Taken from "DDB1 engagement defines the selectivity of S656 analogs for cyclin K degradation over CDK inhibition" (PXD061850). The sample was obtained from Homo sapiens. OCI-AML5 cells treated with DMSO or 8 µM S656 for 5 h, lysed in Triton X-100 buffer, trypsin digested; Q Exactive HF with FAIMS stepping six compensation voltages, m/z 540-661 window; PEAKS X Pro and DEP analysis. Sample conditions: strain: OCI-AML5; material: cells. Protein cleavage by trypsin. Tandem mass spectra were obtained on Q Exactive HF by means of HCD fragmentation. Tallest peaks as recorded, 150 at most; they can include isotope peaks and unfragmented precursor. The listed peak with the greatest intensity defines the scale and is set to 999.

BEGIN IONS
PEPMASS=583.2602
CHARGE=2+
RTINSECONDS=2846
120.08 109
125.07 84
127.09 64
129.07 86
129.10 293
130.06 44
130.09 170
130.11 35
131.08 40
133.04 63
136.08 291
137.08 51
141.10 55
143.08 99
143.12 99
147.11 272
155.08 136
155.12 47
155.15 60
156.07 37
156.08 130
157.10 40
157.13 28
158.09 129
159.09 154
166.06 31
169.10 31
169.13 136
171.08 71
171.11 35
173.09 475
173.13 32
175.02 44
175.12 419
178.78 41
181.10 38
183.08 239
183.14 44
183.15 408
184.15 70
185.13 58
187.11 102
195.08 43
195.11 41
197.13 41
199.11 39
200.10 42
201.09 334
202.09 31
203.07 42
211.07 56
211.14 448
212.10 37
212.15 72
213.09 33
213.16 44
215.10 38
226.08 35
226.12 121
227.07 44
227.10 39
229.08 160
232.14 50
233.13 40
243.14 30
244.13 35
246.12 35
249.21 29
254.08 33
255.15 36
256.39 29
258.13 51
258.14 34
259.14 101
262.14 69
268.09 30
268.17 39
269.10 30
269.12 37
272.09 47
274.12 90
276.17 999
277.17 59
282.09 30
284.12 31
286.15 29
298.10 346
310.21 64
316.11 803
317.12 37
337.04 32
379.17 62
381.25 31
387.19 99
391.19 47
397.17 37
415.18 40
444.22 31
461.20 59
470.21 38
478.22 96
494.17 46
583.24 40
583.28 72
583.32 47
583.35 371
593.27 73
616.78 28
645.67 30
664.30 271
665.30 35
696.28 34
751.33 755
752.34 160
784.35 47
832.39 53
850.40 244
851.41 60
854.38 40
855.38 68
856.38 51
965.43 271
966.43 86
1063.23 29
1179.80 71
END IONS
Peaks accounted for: y1 (175.12) | y2 (276.17) | y3 (391.19) | y4 (478.22) | y5 (664.30) | y6 (751.33) | y7 (850.40) | y8 (965.43) | b2 (201.09) | b3 (316.11) | b4 (415.18) | y1-NH3 (158.09) | y2-NH3 (259.14) | y4-NH3 (461.20) | y7-H2O (832.39) | b2-H2O (183.08) | b3-H2O (298.10) | b4-H2O (397.17) | a2 (173.09) | a4 (387.19) | int VS-H2O (169.10) | int VS (187.11) | int SD (203.07) | int DV (215.10) | int SW-CO (246.12) | int SW (274.12) | imm(W) (159.09) | b2 isotope (202.09) | y2 isotope (277.17) | b3 isotope (317.12) | y5 isotope (665.30) | y6 isotope (752.34) | y7 isotope (851.41) | y8 isotope (966.43)
Putative peptide: (+26.02)-SSDVSWSDTR
Estimated confidence: very likely, 85%
Modifications: an acetaldehyde adduct on the N-terminus; Matched intensity: 50%; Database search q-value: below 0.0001; Protein: Transcription elongation regulator 1 (TCERG1, O14776); Location: 913-922; Protein's organism: Homo sapiens